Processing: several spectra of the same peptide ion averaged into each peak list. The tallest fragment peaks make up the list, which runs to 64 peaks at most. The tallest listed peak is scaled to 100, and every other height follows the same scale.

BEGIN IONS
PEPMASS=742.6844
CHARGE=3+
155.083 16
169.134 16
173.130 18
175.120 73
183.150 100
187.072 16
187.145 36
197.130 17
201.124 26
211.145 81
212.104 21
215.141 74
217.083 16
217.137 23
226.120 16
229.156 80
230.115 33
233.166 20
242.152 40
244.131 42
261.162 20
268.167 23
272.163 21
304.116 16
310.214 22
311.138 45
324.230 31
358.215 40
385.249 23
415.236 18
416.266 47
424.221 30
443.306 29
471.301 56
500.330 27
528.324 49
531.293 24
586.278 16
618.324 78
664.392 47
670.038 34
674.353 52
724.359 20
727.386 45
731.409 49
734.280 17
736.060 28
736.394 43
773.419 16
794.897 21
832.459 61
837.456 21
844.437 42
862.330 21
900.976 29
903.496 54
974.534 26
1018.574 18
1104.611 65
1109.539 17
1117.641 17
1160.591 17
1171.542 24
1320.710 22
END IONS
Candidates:
1. IQMACCLMATGEAATISDGLAR: 90%
Theoretical neutral mass: 2225.0313 Da
Order not shown by the fragments: I1-Q2, M3-T10, G11-E12, G19-A21
Assigned peaks:
- 175.120: y1
- 416.266: y4
- 531.293: y5
- 618.324: y6
- 731.409: y7
- 832.459: y8
- 903.496: y9
- 974.534: y10
- 1160.591: y12
- 242.152: b2
- 212.104: ATG-H2O internal
- 226.120: AAT-H2O internal
- 230.115: ATG internal
- 244.131: AAT internal

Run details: The sample was obtained from Escherichia coli. MS/MS fragmentation: HCD.